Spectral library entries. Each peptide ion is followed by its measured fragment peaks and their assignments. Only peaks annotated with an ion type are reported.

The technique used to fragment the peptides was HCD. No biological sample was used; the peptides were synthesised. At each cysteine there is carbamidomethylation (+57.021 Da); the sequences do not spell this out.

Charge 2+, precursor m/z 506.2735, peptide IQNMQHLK
129.102 3 y1-18
130.086 3 y1-17
147.113 7 y1
214.154 3 a2
225.123 12 b2-17
242.150 32 b2
243.109 1 internal-QN
251.151 1 internal-HL
260.196 6 y2
356.192 7 b3
374.151 2 internal-QNM
376.677 2 b6^2+
385.702 2 y6^2+
397.255 10 y3
441.219 33 y7-17^2+
449.731 21 y7^2+
497.269 1 prec-18^2+
497.761 5 prec-17^2+
508.286 3 y4-17
511.207 4 internal-NMQH
525.314 6 y4
656.354 13 y5
724.353 2 a6
735.328 3 b6-17
752.356 8 b6
753.369 9 y6-17
770.397 100 y6
865.432 7 b7
881.431 13 y7-17
898.456 19 y7
Conf.: secure, 99%

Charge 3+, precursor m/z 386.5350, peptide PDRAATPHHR
110.071 41 imm H
175.119 83 y1
225.122 27 y3^2+
235.119 12 internal-PH
256.134 16 b5^2+
273.648 72 y4^2+
297.653 15 b6-18^2+
306.659 14 b6^2+
312.177 88 y2
315.843 19 y8^3+
346.180 11 b7-18^2+
355.185 15 b7^2+
380.531 100 prec-18^3+
449.235 80 y3
473.260 15 y8^2+
483.269 10 a5
511.261 32 b5
522.255 10 y9-17^2+
529.267 9 y4-17
530.772 18 y9^2+
546.289 73 y4
584.312 21 a6
594.298 34 b6-18
612.310 65 b6
846.422 27 b8
Conf.: secure, 99%

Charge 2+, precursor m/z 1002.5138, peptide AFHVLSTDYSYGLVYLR
110.071 13 imm H
175.119 6 y1
209.140 9 internal-HV-28
237.134 13 internal-HV
338.160 15 b3-18
350.215 4 internal-HVL
356.171 100 b3
427.245 12 a4
451.267 10 y3
455.239 73 b4
540.327 7 a5
550.330 5 y4
568.324 33 b5
655.354 11 b6
738.390 4 b7-18
756.400 3 b7
871.425 8 b8
883.502 6 y7
893.460 35 y15^2+
966.990 4 y16^2+
970.532 13 y8
993.516 8 prec-18^2+
1034.489 6 b9
1133.596 24 y9
1248.620 18 y10
1349.671 29 y11
1418.693 4 y12-18
1436.706 79 y12
1454.690 3 b13
1531.789 4 y13-18
1549.791 86 y13
1553.774 3 b14
1648.853 28 y14
Conf.: secure, 99%